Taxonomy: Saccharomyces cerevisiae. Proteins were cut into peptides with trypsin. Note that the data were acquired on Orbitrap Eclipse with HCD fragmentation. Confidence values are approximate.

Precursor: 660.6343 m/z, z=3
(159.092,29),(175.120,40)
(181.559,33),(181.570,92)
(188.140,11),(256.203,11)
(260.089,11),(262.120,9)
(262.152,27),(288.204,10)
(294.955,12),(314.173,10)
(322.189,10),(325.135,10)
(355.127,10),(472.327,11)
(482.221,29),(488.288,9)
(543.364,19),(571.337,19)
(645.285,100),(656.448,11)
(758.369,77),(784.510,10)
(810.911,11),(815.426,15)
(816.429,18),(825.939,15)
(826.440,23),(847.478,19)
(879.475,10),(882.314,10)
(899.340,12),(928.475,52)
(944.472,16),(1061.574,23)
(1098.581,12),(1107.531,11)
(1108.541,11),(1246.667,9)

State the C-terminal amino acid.
Arginine, i.e. R.

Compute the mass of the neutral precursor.
The calculation (m/z − 1.00728) × 3 returns 1978.881 Da.

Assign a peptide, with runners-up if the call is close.
- SGDWEC[Carbamidomethyl]FK[Acetyl]K[Acetyl]LYC[Carbamidomethyl]FR, 0.90

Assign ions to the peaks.
m/z 175.120: y1
m/z 322.189: y2
m/z 482.221: y3
m/z 645.285: y4
m/z 758.369: y5
m/z 928.475: y6
m/z 1098.581: y7
m/z 260.089: b3
m/z 882.314: b7
m/z 488.288: int FK[Acetyl]K[Acetyl]
m/z 159.092: imm W

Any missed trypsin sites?
Missed cleavages: none.

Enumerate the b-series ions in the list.
b3 and b7.

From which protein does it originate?
Nucleoporin NUP120 (NUP120, P35729), residues 955 to 968.

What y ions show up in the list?
y1, y2, y3, y4, y5, y6 and y7.